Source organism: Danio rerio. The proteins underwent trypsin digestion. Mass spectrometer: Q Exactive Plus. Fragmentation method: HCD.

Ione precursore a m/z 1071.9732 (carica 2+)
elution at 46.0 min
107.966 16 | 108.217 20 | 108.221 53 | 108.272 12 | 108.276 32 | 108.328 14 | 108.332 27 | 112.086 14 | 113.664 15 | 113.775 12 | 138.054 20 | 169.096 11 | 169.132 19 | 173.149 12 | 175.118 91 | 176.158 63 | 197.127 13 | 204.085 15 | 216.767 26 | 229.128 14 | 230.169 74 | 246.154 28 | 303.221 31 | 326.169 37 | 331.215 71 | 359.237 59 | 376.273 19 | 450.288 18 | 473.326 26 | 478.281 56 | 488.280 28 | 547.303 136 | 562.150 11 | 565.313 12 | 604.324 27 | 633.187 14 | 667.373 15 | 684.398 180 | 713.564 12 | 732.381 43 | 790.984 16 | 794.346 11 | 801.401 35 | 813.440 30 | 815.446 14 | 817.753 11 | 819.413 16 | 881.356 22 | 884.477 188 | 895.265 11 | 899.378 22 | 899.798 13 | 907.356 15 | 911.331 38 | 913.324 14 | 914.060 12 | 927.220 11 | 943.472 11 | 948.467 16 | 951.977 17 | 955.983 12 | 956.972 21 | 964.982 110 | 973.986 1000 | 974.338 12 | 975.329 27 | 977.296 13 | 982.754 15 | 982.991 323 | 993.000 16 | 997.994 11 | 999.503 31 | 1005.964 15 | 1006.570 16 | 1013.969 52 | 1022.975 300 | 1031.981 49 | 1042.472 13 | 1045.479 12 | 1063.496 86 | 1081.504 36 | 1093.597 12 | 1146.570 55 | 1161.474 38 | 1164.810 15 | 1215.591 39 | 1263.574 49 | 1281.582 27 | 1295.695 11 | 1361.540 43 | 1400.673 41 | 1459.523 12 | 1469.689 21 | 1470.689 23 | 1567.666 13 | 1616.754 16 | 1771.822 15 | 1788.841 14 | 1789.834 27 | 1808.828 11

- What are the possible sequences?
  [TMT6plex]-TFS[Phospho]GQS[Phospho]FDAEPVELAR [confident]

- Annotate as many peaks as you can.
  * 112.086 = immonium R-NH3
* 175.118 = y1
* 229.128 = y2-NH3
* 230.169 = whole tag
* 246.154 = y2
* 303.221 = a1
* 326.169 = internal-EPV
* 331.215 = b1
* 359.237 = y3
* 450.288 = a2
* 478.281 = b2
* 488.280 = y4
* 547.303 = b3-H3PO4
* 604.324 = b4-H3PO4
* 667.373 = y6-NH3
* 684.398 = y6
* 732.381 = b5-H3PO4
* 813.440 = y7
* 884.477 = y8
* 899.378 = b6-H3PO4
* 999.503 = y9
* 1022.975 = p-H3PO4(2+)
* 1146.570 = y10
* 1161.474 = b8-H3PO4
* 1215.591 = y11-H3PO4
* 1361.540 = b10-H3PO4
* 1400.673 = y13-H3PO4
* 1459.523 = b10
* 1567.666 = y14-H3PO4